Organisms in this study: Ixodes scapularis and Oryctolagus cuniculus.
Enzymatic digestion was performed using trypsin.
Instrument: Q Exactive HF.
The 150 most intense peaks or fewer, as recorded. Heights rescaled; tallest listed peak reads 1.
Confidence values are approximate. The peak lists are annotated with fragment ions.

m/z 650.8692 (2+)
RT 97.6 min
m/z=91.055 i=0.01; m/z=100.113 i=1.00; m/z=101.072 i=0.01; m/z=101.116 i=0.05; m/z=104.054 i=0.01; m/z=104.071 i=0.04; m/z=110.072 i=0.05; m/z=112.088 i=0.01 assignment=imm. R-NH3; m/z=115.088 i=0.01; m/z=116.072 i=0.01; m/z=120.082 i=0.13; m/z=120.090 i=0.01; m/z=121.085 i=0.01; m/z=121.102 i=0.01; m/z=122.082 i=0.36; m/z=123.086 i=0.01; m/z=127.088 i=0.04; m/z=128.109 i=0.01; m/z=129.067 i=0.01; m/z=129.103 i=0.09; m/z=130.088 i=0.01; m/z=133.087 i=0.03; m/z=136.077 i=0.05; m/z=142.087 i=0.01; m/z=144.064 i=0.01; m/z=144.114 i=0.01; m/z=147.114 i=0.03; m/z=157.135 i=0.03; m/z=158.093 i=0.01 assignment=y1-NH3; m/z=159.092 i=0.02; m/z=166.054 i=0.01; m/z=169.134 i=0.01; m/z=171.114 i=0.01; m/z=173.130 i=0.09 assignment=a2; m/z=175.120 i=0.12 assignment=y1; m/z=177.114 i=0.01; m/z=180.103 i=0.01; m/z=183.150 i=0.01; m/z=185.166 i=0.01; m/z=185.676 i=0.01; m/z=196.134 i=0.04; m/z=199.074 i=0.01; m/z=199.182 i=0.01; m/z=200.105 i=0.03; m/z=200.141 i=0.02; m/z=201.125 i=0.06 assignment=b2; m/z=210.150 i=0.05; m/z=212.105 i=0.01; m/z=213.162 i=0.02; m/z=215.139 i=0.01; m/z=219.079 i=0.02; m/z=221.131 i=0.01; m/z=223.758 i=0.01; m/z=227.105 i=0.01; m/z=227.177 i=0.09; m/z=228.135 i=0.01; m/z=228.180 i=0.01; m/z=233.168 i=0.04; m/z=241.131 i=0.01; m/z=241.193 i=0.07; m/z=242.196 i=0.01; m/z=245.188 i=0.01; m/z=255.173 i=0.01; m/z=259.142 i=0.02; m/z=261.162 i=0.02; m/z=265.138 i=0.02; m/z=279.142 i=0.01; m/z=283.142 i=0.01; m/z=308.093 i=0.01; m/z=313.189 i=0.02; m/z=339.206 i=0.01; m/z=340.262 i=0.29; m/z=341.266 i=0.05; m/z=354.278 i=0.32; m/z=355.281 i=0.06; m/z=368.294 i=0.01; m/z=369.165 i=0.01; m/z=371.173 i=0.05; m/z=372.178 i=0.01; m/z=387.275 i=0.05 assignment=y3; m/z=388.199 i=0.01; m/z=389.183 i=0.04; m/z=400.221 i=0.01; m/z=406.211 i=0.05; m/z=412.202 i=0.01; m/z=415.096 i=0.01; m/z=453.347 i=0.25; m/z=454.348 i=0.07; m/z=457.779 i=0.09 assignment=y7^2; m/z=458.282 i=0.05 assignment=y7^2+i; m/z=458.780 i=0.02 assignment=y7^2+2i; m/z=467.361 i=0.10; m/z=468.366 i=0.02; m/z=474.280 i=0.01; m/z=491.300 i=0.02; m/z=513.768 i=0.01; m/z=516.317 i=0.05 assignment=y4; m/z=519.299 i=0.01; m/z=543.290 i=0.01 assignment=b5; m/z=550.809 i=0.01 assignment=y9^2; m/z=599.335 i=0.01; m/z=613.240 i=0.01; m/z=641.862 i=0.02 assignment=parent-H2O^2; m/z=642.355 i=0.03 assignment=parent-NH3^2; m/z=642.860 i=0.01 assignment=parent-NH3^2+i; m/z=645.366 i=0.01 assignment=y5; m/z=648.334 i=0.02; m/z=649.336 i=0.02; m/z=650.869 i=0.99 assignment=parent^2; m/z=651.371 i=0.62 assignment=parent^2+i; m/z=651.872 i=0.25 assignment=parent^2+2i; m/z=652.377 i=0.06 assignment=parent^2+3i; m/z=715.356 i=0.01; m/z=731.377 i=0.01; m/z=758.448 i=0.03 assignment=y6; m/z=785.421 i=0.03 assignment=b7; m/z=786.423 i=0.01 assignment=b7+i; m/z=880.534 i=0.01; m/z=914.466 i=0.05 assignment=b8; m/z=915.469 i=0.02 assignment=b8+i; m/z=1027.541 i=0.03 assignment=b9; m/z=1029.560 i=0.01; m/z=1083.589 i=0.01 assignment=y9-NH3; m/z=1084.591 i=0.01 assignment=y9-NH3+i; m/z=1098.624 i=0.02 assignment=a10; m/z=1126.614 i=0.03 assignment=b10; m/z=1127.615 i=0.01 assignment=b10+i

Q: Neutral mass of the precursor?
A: 1299.724 Da = 2 × (m/z − 1.00728).

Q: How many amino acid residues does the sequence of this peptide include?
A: Number of residues: 11.

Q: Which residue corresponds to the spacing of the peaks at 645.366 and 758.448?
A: Peak-to-peak difference 113.082; matches leucine or isoleucine (L/I), residue mass 113.084.

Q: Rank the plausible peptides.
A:
  SLADRLEELVR	very high

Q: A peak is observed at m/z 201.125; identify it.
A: m/z 201.125 is assigned as b2, that is, the first 2 residues (SL), charge 1+.

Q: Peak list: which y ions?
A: y1, y3, y4, y5, y6, y7 and y9.

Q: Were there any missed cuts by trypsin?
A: 1 left uncut: after R5.

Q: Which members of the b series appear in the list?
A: b2, b5, b7, b8, b9 and b10.